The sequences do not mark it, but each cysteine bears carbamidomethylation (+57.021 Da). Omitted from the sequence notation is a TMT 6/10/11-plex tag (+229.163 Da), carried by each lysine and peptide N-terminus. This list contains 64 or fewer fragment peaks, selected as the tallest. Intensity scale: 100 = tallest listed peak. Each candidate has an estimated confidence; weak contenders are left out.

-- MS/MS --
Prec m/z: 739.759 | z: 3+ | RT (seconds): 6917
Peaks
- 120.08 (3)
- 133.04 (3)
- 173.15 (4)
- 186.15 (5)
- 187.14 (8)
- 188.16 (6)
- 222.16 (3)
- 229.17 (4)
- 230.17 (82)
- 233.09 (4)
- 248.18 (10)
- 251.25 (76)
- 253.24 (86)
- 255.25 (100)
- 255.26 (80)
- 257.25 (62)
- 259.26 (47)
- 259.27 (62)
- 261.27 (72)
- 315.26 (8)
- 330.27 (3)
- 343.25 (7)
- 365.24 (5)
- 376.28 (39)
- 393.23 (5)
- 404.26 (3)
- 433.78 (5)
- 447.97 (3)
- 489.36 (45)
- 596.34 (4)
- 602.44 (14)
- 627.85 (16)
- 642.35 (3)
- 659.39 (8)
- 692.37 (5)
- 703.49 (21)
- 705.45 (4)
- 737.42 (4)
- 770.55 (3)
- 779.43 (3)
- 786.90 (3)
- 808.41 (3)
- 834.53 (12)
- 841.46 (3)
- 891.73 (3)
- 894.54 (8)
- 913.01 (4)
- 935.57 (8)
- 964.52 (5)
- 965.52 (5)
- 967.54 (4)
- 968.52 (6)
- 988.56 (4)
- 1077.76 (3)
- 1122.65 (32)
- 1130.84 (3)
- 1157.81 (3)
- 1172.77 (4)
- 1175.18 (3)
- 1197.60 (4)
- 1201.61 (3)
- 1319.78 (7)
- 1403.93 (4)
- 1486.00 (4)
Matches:
#1 YKGSIDCTMTIIK: 99%
Modifications: only the fixed ones | Elemental formula: C90[13C]12H172N19[15N]3O27S2 | Theoretical neutral mass: 2216.2517 Da | Explained intensity: 27% | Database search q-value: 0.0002 | From protein: ADP/ATP translocase (MGAL_10B012675, A0A8B6GV47) | Residues: 247-259 | Species: Mytilus galloprovincialis | Stretches of unproven order: K2-G3, I5-D6
Fragment ions: 376.28 y1, 489.36 y2, 602.44 y3, 703.49 y4, 834.53 y5, 935.57 y6, 913.01 y12 2+, 393.23 b1, 404.26 b3 2+, 894.54 b4, 1122.65 b6, 692.37 b8 2+, 808.41 b10 2+, 365.24 a1, 133.04 imm. C(cam), 230.17 whole tag

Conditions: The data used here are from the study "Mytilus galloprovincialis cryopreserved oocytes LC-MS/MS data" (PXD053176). This one is from Mytilus galloprovincialis. Recorded for this sample: material: oocytes; multiplexed conditions: seawater control, DMSO 1.5 M, ethylene glycol 1.5 M, each cryoprotectant with flash freezing or monitored slow freezing; fraction: 7. The proteins underwent trypsin digestion. Instrument | LTQ Orbitrap Elite.